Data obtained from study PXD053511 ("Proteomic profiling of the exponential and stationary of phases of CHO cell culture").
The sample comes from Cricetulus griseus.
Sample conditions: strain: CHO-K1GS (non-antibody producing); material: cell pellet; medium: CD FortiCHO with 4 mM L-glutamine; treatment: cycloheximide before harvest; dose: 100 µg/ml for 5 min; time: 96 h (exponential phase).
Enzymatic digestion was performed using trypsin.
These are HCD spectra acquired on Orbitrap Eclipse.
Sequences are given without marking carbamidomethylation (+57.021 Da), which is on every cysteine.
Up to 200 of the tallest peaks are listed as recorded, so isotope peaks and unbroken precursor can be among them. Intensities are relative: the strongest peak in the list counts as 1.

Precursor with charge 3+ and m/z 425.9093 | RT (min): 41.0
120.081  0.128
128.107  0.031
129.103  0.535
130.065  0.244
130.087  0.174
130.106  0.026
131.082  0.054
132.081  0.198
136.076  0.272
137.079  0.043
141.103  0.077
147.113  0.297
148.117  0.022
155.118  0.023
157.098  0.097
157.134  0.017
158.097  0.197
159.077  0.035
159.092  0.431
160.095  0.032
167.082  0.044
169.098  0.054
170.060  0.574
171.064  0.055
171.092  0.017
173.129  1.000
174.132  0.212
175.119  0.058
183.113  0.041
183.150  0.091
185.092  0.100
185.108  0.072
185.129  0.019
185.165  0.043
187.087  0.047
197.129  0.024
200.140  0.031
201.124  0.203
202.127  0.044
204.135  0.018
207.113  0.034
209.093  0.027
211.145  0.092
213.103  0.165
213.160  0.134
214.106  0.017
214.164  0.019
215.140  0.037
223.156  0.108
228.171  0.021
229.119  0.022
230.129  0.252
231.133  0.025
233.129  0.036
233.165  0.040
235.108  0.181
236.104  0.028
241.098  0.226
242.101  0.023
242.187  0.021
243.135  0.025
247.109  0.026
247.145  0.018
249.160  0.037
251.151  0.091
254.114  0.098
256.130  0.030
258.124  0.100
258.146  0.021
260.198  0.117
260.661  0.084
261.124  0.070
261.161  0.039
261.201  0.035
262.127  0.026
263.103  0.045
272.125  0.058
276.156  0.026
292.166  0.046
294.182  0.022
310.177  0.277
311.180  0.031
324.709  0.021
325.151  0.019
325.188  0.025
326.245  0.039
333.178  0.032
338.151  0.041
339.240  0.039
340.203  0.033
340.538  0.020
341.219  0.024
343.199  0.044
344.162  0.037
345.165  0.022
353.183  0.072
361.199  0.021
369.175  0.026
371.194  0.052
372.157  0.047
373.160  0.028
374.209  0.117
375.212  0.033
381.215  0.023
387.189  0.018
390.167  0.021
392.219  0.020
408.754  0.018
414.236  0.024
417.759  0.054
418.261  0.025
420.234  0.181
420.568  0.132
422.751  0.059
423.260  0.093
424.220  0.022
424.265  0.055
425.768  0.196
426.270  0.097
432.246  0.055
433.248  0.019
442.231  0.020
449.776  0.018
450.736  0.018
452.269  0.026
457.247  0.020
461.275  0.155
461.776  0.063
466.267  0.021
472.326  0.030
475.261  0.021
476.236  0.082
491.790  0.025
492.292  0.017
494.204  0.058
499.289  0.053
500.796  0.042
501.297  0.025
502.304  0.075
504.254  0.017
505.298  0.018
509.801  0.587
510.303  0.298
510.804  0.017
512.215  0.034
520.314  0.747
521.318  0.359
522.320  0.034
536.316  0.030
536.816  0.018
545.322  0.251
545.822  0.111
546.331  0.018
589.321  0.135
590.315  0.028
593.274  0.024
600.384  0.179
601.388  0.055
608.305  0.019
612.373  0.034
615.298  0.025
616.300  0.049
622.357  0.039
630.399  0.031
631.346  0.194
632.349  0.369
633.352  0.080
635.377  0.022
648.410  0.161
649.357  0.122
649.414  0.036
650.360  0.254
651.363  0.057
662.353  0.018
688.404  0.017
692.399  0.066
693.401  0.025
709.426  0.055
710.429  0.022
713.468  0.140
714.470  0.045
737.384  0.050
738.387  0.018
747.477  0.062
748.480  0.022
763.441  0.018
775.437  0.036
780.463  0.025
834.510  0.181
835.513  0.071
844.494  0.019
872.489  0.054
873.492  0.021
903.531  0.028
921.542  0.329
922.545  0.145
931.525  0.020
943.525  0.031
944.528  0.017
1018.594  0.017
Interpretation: WAPSSVKPIYK, 0.99
Modifications: none
Theoretical neutral mass: 1274.7023 Da
Measured neutral mass: 1274.706 Da
Peaks accounted for: y1-H2O (129.103), y1-NH3 (130.087), y1-H2O 13C (130.106), imm. Y (136.076), imm. Y 13C (137.079), y1 (147.113), y1 13C (148.117), imm. W (159.092), imm. W 13C (160.095), a2 (230.129), a2 13C (231.133), internal PSS-H2O (254.114), internal APS (256.130), b2 (258.124), y4++ (260.661), y4++ 13C (261.161), internal PSS (272.125), y2-H2O (292.166), y2 (310.177), y2 13C (311.180), y5++ (324.709), internal KPI (339.240), y9+++ (340.203), y9+++ 13C (340.538), internal PSSV (371.194), internal PIY (374.209), internal PIY 13C (375.212), y7-H2O++ (408.754), y7++ (417.759), y7++ 13C (418.261), prec-NH3+++ (420.234), prec-NH3+++ 13C (420.568), y3 (423.260), y3 13C (424.265), y8-H2O++ (452.269), y8++ (461.275), y8++ 13C (461.776), b9-NH3++ (475.261), internal PSSVK (499.289), y9-H2O++ (500.796), y9-H2O++ 13C (501.297), y4-H2O (502.304), y9++ (509.801), y9++ 13C (510.303), y9++ 13C2 (510.804), y4 (520.314), y4 13C (521.318), y4 13C2 (522.320), y10-H2O++ (536.316), y10-H2O++ 13C (536.816), y10++ (545.322), y10++ 13C (545.822), y5 (648.410), y5 13C (649.414), y6 (747.477), y6 13C (748.480), y7 (834.510), y7 13C (835.513), y8-H2O (903.531), y8 (921.542), y8 13C (922.545), y9 (1018.594)